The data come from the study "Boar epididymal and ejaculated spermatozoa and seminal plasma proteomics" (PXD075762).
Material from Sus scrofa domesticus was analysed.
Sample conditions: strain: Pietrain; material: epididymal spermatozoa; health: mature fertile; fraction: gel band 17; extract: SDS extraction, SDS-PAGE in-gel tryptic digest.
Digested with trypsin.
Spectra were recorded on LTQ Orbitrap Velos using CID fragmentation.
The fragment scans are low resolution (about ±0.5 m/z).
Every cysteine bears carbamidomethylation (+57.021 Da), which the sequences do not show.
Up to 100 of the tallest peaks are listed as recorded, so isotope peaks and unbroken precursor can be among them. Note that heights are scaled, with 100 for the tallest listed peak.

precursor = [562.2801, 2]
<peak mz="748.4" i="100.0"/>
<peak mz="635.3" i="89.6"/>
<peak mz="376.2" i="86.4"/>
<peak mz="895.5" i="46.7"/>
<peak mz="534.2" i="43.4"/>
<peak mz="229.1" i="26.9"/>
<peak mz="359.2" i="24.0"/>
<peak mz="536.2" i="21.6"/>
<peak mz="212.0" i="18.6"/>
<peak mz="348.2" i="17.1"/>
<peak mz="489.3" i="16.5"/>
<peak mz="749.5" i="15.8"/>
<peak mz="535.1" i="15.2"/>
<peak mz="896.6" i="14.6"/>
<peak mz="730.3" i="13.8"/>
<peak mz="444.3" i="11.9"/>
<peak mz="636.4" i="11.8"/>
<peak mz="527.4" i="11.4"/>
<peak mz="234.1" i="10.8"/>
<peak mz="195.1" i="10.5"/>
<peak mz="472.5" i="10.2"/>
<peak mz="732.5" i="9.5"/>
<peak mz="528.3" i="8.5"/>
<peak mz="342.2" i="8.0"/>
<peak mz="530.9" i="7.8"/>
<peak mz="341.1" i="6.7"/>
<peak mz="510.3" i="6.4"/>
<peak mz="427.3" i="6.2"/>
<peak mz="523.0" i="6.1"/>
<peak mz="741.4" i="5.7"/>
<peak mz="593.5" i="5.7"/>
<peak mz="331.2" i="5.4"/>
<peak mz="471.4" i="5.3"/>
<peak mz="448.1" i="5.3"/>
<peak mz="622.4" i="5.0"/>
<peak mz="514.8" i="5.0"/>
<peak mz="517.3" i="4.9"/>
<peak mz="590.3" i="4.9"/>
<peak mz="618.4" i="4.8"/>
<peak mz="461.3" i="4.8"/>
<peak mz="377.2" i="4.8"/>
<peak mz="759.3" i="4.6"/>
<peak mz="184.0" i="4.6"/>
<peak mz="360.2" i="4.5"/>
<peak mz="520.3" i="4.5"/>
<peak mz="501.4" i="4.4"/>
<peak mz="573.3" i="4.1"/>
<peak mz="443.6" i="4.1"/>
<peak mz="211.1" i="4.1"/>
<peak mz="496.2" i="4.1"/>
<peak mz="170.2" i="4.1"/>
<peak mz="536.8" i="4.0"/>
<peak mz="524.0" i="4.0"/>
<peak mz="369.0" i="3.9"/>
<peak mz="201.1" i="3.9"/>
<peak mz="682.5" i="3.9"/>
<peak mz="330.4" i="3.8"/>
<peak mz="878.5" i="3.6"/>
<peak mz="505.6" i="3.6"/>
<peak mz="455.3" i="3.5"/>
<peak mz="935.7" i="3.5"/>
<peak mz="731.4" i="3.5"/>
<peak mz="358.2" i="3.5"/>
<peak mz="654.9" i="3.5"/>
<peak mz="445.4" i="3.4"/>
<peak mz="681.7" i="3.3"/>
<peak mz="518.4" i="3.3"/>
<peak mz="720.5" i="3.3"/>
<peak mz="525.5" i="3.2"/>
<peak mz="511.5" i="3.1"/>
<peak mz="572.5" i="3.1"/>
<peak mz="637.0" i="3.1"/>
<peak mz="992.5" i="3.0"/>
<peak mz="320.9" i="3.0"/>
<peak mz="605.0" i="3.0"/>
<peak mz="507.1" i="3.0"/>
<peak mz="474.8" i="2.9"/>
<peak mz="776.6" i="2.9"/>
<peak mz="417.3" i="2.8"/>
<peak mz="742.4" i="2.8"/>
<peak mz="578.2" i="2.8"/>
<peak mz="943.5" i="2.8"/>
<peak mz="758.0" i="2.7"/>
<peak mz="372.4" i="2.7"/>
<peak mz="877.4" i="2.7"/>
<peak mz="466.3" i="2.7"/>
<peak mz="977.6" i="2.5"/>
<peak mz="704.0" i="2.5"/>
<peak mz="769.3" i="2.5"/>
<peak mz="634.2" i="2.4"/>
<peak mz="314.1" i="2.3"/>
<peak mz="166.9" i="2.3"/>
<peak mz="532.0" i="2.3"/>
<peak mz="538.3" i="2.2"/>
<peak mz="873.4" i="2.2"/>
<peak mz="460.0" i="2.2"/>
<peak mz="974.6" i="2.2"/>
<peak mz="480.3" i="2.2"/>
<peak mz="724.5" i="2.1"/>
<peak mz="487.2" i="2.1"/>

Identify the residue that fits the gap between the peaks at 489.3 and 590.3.
The match is threonine (T): gap 101.0, residue mass 101.0.

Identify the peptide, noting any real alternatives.
#1 NNFLTWNSK (prob. 99%)

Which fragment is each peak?
y2 at 234.1, y4 at 534.2, y5 at 635.3, y6 at 748.4, y7 at 895.5, b2 at 229.1, b3 at 376.2, b4 at 489.3, b5 at 590.3, y3-NH3 at 331.2, y4-NH3 at 517.3, y6-H2O at 730.3, y8-NH3 at 992.5, b2-H2O at 211.1, b2-NH3 at 212.0, b3-H2O at 358.2, b3-NH3 at 359.2, b5-NH3 at 573.3, b7-NH3 at 873.4, a2 at 201.1, y3 or a3 at 348.2, b3-NH3 isotope at 360.2, b3 isotope at 377.2, y4 isotope at 535.1, y5 isotope at 636.4, y6 isotope at 749.5, y7 isotope at 896.6